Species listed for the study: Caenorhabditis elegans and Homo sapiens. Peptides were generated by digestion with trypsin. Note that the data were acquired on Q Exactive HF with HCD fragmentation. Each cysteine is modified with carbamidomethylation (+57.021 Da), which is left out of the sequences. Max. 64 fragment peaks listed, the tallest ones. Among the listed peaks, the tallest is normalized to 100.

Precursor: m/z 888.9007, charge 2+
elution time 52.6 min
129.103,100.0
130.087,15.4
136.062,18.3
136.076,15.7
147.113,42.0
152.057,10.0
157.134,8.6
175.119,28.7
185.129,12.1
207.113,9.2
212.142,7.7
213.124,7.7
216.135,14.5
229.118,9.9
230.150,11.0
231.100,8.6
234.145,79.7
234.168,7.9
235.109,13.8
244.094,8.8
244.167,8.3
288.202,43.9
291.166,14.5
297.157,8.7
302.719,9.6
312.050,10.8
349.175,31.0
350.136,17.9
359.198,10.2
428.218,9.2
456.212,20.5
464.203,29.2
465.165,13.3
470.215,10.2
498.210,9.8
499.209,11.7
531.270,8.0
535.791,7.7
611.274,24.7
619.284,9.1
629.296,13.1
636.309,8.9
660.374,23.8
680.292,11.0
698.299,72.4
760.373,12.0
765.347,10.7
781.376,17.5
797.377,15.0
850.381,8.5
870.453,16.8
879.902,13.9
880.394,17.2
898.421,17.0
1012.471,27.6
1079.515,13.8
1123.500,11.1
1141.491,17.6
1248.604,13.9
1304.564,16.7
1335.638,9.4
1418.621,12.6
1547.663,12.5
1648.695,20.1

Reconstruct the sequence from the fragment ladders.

The precursor has m/z 888.9007 and charge 2+, which gives a neutral mass of 1775.787 Da.

y series from the C-terminal end, starting value H2O + H+ (19.018):
y1 147.113: +128.095 = K
y2 234.145: +87.032 = S
y3 349.175: +115.030 = D
y4 464.203: +115.028 = D
y5 611.274: +147.071 = F
y6 698.299: +87.025 = S
y7 797.377: +99.078 = V
y8 898.421: +101.044 = T
y9 1012.471: +114.050 = N
y11 1304.564: +292.093 = possibly E + Y
y12 1418.621: +114.057 = N
y13 1547.663: +129.042 = E
y14 1648.695: +101.032 = T
From the end of the y ladder to the whole peptide (MH+): 128.10 = K

Reading from the N-terminal end, the b series starts at a proton (1.007):
b2 230.150: +229.143 = possibly K + T
b3 359.198: +129.048 = E
b5 636.309: +277.111 = possibly N + Y
b6 765.347: +129.038 = E
b? 1079.515: +314.168 = possibly K + W

Given the precursor mass, the b ion at 636.309 and the y ion at 1304.564 break bonds that are 163.07 apart: Y

The peptide matched here is KTENYENTVSFDDSK; its mass is calculated as 1775.785 Da.

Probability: 99%
Assignments:
y1: 147.113
y2: 234.145
y3: 349.175
y4: 464.203
y5: 611.274
y6: 698.299
y7: 797.377
y8: 898.421
y9: 1012.471
y10: 1141.491
y11: 1304.564
y12: 1418.621
y13: 1547.663
y14: 1648.695
b2: 230.150
b3: 359.198
b5: 636.309
b6: 765.347
b9: 1079.515
y1-H2O: 129.103
y1-NH3: 130.087
y2-H2O: 216.135
y6-H2O: 680.292
y9-NH3^2: 498.210
y10-H2O: 1123.500
b2-H2O: 212.142
b2-NH3: 213.124
b4-NH3: 456.212
b5-NH3: 619.284
parent-H2O^2: 879.902
parent-NH3^2: 880.394
int. SF-CO: 207.113
int. TE: 231.100
int. SF: 235.109
int. EN: 244.094
int. SFD: 350.136
int. SFDD: 465.165
Y immonium: 136.076